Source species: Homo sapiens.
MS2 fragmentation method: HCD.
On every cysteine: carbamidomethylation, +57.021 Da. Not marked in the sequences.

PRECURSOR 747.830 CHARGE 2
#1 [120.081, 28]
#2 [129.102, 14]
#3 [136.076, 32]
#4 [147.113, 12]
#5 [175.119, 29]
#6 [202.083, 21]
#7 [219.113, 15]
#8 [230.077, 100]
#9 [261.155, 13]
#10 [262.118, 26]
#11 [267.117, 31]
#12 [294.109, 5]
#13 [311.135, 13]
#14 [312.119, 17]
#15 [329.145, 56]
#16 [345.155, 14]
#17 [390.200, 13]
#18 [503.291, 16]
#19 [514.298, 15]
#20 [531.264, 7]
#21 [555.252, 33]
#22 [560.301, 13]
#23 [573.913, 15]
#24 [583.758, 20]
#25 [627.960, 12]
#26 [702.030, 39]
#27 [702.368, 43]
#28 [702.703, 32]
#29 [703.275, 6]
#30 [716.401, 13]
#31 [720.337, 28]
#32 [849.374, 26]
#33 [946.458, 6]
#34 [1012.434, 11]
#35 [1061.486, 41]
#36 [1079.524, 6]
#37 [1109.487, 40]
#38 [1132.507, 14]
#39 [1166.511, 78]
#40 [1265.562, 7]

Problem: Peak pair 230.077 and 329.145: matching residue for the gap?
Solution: That is a gap of 99.068, so it matches valine (V) (residue mass 99.068).

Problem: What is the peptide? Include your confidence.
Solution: NDVGPYECGIQ[Deamidated]NK
Conf.: 95%
Other contenders: NDVGPYECGIQN[Deamidated]K (5%)
The site of the modification is ambiguous.

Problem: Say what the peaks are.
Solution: 129.102 [y1-H2O] | 136.076 [Y immonium] | 147.113 [y1] | 202.083 [a2] | 230.077 [b2] | 261.155 [y2] | 311.135 [b3-H2O] | 312.119 [b3-NH3] | 329.145 [b3] | 390.200 [y3] | 503.291 [y4] | 555.252 [y9 2+] | 560.301 [y5] | 583.758 [y10 2+] | 720.337 [y6] | 849.374 [y7] | 1012.434 [y8] | 1109.487 [y9] | 1166.511 [y10] | 1265.562 [y11]